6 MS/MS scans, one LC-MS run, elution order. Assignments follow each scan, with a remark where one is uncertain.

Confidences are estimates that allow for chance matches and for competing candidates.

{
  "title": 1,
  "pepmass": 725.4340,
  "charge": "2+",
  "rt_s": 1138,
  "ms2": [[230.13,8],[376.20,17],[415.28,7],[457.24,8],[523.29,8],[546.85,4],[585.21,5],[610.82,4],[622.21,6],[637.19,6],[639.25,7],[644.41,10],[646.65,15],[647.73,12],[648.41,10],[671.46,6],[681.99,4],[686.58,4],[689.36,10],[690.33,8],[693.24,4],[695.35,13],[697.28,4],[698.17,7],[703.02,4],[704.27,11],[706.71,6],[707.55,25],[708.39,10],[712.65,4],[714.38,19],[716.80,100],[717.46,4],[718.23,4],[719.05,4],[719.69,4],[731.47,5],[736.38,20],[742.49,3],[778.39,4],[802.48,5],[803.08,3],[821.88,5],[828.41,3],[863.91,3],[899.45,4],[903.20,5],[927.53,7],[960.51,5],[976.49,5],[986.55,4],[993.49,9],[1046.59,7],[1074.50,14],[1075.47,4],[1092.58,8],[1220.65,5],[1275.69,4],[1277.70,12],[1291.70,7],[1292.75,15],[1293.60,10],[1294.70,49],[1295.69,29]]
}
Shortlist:
  (tmt)-ARQENVFK(tmt)	99%
Modified residues: a TMT 6/10/11-plex tag on the N-terminus and a TMT 6/10/11-plex tag on K8 | Intensity explained: 38% | Species: Homo sapiens | Order not shown by the fragments: A1-R2
Peak assignments:
376.20	y(1)
523.29	y(2)
622.21	y(3)
736.38	y(4)
993.49	y(6)
457.24	b(2)
585.21	b(3)
714.38	b(4)
828.41	b(5)
927.53	b(6)
1074.50	b(7)
976.49	y(6)-NH3
697.28	b(4)-NH3
899.45	a(6)
1046.59	a(7)
716.80	prec-H2O²⁺
1075.47	b(7) 13C

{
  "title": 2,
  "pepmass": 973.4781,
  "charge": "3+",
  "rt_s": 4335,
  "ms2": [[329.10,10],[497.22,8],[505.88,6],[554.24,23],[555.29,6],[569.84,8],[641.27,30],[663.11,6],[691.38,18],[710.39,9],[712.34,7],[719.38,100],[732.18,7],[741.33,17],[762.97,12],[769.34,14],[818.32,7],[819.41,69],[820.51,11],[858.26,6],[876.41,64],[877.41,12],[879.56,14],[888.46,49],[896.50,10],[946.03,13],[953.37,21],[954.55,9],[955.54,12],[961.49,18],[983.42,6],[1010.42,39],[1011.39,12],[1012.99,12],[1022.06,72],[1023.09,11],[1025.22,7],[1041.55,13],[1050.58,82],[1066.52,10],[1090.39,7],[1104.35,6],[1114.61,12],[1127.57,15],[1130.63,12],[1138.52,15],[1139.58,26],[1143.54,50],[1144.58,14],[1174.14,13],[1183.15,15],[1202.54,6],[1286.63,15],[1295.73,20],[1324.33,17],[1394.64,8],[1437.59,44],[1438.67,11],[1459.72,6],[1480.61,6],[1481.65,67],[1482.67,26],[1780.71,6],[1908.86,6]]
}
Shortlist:
  (tmt)-GFSGLQGPP(ox)GPPGSP(ox)GEQGPSGASGPAGPR	50%
  (tmt)-GFSGLQGPPGPP(ox)GSP(ox)GEQGPSGASGPAGPR	20%
  none of these	30%
Peak assignments for the leading candidate:
329.10	y(3)
497.22	y(5)
554.24	y(6)
641.27	y(7)
712.34	y(8)
769.34	y(9)
953.37	y(11)
1010.42	y(12)
505.88	y(12)²⁺
1138.52	y(13)
569.84	y(13)²⁺
663.11	y(15)²⁺
1437.59	y(16)
719.38	y(16)²⁺
762.97	y(17)²⁺
888.46	y(20)²⁺
1022.06	y(23)²⁺
1050.58	y(24)²⁺
1114.61	y(25)²⁺
691.38	b(5)
819.41	b(6)
876.41	b(7)
1143.54	b(10)
1394.64	b(13)
1481.65	b(14)
741.33	b(14)²⁺
1780.71	b(17)
1908.86	b(18)
983.42	b(19)²⁺
1139.58	b(23)²⁺
1183.15	b(24)²⁺
1295.73	b(27)²⁺
1324.33	b(28)²⁺
710.39	y(16)-H2O²⁺
879.56	y(20)-H2O²⁺
1012.99	y(23)-H2O²⁺
1041.55	y(24)-H2O²⁺
858.26	b(7)-H2O
946.03	b(18)-H2O²⁺
1066.52	b(21)-H2O²⁺
1130.63	b(23)-H2O²⁺
1174.14	b(24)-H2O²⁺
1202.54	b(25)-H2O²⁺
1286.63	b(27)-H2O²⁺
555.29	y(6) 13C
820.51	b(6) 13C
877.41	b(7) 13C
954.55	y(11) 13C
1011.39	y(12) 13C
1144.58	b(10) 13C
1438.67	y(16) 13C
1482.67	b(14) 13C

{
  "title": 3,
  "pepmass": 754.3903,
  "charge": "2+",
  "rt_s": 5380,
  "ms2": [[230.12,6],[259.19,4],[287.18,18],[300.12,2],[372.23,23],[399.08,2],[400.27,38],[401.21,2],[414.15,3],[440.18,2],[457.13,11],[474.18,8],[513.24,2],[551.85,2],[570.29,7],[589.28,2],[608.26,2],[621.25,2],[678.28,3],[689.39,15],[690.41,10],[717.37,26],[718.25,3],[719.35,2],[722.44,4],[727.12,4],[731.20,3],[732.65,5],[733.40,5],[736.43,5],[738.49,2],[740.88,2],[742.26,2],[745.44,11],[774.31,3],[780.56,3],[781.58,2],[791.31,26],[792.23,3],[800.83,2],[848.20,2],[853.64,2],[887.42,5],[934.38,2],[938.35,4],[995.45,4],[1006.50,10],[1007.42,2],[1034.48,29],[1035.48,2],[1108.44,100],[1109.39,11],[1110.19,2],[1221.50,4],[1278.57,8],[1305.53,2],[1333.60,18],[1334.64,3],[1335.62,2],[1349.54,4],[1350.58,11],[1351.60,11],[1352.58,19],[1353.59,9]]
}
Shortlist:
  (tmt)-GLP(ox)GFP(ox)GFP(ox)GER	75%
  none of these	25%
Peak assignments:
474.18	y(4)
621.25	y(5)
678.28	y(6)
791.31	y(7)
938.35	y(8)
995.45	y(9)
1108.44	y(10)
1221.50	y(11)
287.18	b(1)
400.27	b(2)
513.24	b(3)
570.29	b(4)
717.37	b(5)
887.42	b(7)
1034.48	b(8)
1333.60	b(11)
457.13	y(4)-NH3
774.31	y(7)-NH3
259.19	a(1)
372.23	a(2)
689.39	a(5)
1006.50	a(8)
745.44	prec-H2O²⁺
401.21	b(2) 13C
718.25	b(5) 13C
792.23	y(7) 13C
1035.48	b(8) 13C
1109.39	y(10) 13C
1334.64	b(11) 13C

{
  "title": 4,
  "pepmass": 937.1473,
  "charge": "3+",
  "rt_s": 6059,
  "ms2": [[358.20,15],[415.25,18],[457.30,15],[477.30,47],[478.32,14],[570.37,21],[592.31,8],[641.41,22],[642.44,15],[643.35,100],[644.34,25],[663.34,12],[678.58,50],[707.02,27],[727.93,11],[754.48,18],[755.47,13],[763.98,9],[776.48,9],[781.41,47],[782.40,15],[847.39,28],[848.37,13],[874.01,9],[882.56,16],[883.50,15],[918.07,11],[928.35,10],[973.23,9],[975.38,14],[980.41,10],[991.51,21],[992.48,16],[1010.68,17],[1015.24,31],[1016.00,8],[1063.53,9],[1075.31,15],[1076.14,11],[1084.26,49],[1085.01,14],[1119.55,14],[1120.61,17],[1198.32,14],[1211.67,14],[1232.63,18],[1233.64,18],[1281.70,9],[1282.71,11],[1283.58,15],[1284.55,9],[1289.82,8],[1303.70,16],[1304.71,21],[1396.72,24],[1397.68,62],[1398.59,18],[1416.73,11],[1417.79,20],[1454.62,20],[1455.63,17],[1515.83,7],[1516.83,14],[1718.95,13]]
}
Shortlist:
  (tmt)-GQP(ox)GPVGPQGYNGPP(ox)GLQGFP(ox)GLQGR	35%
  none of these	65%
Peak assignments:
643.35	y(6)
847.39	y(8)
975.38	y(9)
678.58	y(13)²⁺
707.02	y(14)²⁺
763.98	y(15)²⁺
874.01	y(17)²⁺
1015.24	y(20)²⁺
1198.32	y(24)²⁺
415.25	b(2)
781.41	b(6)
1063.53	b(9)
1120.61	b(10)
1283.58	b(11)
1397.68	b(12)
1454.62	b(13)
727.93	b(13)²⁺
776.48	b(14)²⁺
918.07	b(17)²⁺
1010.68	b(19)²⁺
1084.26	b(20)²⁺
1289.82	b(24)²⁺
644.34	y(6) 13C
782.40	b(6) 13C
848.37	y(8) 13C
1284.55	b(11) 13C
1398.59	b(12) 13C
1455.63	b(13) 13C

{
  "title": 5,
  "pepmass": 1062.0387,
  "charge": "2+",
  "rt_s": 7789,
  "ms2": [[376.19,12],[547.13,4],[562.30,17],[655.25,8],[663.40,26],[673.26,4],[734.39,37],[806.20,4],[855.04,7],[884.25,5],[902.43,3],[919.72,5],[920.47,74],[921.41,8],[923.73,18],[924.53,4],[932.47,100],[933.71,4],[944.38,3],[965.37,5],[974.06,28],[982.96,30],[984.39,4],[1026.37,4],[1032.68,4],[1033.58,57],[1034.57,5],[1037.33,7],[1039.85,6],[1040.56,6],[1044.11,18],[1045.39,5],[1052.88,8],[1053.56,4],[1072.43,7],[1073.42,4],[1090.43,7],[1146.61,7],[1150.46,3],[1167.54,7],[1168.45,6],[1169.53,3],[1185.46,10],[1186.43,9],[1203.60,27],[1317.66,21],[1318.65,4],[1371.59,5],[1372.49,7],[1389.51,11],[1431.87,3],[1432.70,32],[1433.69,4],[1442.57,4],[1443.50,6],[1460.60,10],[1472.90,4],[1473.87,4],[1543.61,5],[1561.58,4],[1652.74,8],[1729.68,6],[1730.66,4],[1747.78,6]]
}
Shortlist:
  ASTPNGYDNGIIWATWK(tmt)	99%
Modified residues: a TMT 6/10/11-plex tag on K17 | Intensity explained: 77% | Species: Homo sapiens | Order not shown by the fragments: P4-N5, G6-Y7
Peak assignments:
376.19	y(1)
562.30	y(2)
663.40	y(3)
734.39	y(4)
920.47	y(5)
1033.58	y(6)
1146.61	y(7)
1203.60	y(8)
1317.66	y(9)
1432.70	y(10)
1652.74	y(12)
932.47	y(14)²⁺
982.96	y(15)²⁺
1026.37	y(16)²⁺
806.20	b(8)
1090.43	b(11)
1389.51	b(13)
1460.60	b(14)
1561.58	b(15)
1747.78	b(16)
974.06	y(15)-H2O²⁺
673.26	b(7)-H2O
1072.43	b(11)-H2O
1185.46	b(12)-H2O
1371.59	b(13)-H2O
1372.49	b(13)-NH3
1442.57	b(14)-H2O
1443.50	b(14)-NH3
1543.61	b(15)-H2O
1729.68	b(16)-H2O
921.41	y(5) 13C
1034.57	y(6) 13C
1318.65	y(9) 13C
1433.69	y(10) 13C

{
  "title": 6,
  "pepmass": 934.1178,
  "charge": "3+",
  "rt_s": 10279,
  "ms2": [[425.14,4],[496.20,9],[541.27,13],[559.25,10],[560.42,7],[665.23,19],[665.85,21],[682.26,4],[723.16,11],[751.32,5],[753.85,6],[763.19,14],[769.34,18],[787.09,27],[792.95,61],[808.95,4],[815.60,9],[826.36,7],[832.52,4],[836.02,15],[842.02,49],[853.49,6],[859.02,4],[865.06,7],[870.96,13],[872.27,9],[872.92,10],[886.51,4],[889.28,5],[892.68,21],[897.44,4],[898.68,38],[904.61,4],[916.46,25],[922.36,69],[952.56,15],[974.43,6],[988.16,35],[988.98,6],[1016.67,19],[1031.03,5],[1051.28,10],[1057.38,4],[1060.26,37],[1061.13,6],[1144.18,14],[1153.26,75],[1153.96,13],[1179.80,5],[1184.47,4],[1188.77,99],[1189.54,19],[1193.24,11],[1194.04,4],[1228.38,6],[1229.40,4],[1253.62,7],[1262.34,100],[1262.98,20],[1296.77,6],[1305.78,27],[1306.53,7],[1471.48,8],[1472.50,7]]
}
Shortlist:
  (tmt)-WPNLIHEPLDQGNC(cam)AGSWAFSTA	99%
Modified residues: a TMT 6/10/11-plex tag on the N-terminus and carbamidomethylation on C14 | Intensity explained: 54% | Species: Homo sapiens | Order not shown by the fragments: P2-L4, H6-L9, T22-A23
Peak assignments:
425.14	y(4)
496.20	y(5)
682.26	y(6)
769.34	y(7)
826.36	y(8)
897.44	y(9)
1057.38	y(10)
1228.38	y(12)
1471.48	y(14)
974.43	y(18)²⁺
1031.03	y(19)²⁺
1193.24	y(22)²⁺
853.49	b(5)
665.85	b(9)²⁺
723.16	b(10)²⁺
787.09	b(11)²⁺
815.60	b(12)²⁺
872.92	b(13)²⁺
952.56	b(14)²⁺
988.16	b(15)²⁺
1016.67	b(16)²⁺
1060.26	b(17)²⁺
1153.26	b(18)²⁺
1188.77	b(19)²⁺
1262.34	b(20)²⁺
1305.78	b(21)²⁺
751.32	y(7)-H2O
1051.28	b(17)-H2O²⁺
1296.77	b(21)-H2O²⁺
1229.40	y(12) 13C
1472.50	y(14) 13C

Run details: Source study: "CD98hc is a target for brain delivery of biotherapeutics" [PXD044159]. Sample source (organism): Homo sapiens. Proteins were proteolysed with trypsin. The mass spectrometer used was Orbitrap Fusion, with CID as the fragmentation method. Fragment m/z values are accurate only to about 0.5.